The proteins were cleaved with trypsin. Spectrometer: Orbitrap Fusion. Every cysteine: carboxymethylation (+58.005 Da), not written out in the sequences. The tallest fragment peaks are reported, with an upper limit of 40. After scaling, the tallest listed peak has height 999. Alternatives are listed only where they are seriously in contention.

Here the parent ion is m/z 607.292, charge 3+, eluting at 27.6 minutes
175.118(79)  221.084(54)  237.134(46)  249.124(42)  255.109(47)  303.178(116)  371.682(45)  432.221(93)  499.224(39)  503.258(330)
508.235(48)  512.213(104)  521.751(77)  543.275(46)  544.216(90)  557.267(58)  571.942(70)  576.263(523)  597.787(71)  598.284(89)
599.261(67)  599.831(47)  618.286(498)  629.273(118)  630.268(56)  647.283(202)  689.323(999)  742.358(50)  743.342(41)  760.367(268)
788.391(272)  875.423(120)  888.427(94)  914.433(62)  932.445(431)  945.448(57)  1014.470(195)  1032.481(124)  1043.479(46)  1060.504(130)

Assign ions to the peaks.
y1 175.118; y2 303.178; y3 432.221; y4 503.258; y5 618.286; y6 689.323; y7 788.391; y8 875.423; y9 932.445; y10 1060.504; b5 647.283; b6 760.367; b7 888.427; b8 945.448; b9 1032.481; y9-H2O 914.433; y10-NH3 1043.479; y10-H2O++ 521.751; b5-H2O 629.273; b6-H2O 742.358; b6-NH3 743.342; b6-H2O++ 371.682; b9-H2O 1014.470; b9-NH3++ 508.235; b10-H2O++ 557.267

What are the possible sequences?
- KQCQTLQGSVADAEQR: secure

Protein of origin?
Keratin 8 (KRT8, A0A4X1WBM7), residues 374 to 389; the same sequence is also encoded elsewhere (other genes: 1).